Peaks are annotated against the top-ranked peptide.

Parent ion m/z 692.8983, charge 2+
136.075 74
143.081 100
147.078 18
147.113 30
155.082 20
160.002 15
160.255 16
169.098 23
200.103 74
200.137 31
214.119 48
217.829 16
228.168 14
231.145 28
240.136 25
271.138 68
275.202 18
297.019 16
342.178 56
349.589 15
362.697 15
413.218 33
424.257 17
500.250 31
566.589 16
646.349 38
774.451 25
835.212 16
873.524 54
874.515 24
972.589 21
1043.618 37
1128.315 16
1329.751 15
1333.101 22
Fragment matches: y1 +Q 147.08 | y8 873.52 | y9 +V 972.59 | y10 +A 1043.62 | b2 +AA 143.08 | b3 +Q 271.14 | b4 +A 342.18 | b5 +A 413.22
Peptide matches:
* AAQAAVAVVRLTSQ, 90%
Theoretical neutral mass: 1383.7834 Da | Explained intensity: 36% | Backbone bonds with an ion: 6 of 13 | Protein match: IQ calmodulin-binding motif protein (11434498, G7LGP8) | Protein positions: 101-114 | Measured neutral mass: 1383.782 Da

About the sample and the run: The analysed material came from Medicago x varia. The samples were not digested with a protease.